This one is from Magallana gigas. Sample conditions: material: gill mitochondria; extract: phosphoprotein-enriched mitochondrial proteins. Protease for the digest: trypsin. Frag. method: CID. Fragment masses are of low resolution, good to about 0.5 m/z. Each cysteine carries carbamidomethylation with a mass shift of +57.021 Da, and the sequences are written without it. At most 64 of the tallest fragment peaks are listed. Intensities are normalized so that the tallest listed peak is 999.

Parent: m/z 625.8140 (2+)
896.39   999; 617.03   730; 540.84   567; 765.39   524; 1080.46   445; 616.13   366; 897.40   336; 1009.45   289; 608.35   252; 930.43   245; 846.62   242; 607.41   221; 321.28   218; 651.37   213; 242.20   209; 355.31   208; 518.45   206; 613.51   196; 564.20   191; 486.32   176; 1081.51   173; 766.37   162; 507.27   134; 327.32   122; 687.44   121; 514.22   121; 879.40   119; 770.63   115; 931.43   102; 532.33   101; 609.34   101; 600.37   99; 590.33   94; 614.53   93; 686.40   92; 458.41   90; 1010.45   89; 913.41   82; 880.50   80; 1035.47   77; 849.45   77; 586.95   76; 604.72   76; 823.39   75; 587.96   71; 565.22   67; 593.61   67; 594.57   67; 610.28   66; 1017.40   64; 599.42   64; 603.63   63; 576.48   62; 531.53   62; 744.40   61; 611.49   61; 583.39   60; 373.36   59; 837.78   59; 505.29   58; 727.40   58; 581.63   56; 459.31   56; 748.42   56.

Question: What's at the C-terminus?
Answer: Residue: lysine (K).

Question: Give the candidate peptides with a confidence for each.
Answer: AVAIMNSGWSSK
Conf.: 99%
Not ruled out: nothing close

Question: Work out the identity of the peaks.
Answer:
242.20,b3
321.28,y3
327.32,a4
355.31,b4
458.41,a5
486.32,b5
505.29,y9^2+
507.27,y4
540.84,y10^2+
564.20,y5
565.22,y5 M+1
583.39,b6-NH3
590.33,y11^2+
600.37,b6
617.03,p-H2O^2+
651.37,y6
687.44,b7
727.40,b8-NH3
744.40,b8
748.42,y7-NH3
765.39,y7
766.37,y7 M+1
879.40,y8-NH3
880.50,y8-NH3 M+1
896.39,y8
897.40,y8 M+1
913.41,b9-NH3
930.43,b9
931.43,b9 M+1
1009.45,y9
1010.45,y9 M+1
1017.40,b10
1080.46,y10
1081.51,y10 M+1

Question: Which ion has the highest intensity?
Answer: m/z 896.39 is y8: the last 8 residues (MNSGWSSK), charge 1+.

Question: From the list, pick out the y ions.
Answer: y3, y4, y5, y6, y7, y8, y9, y10 and y11.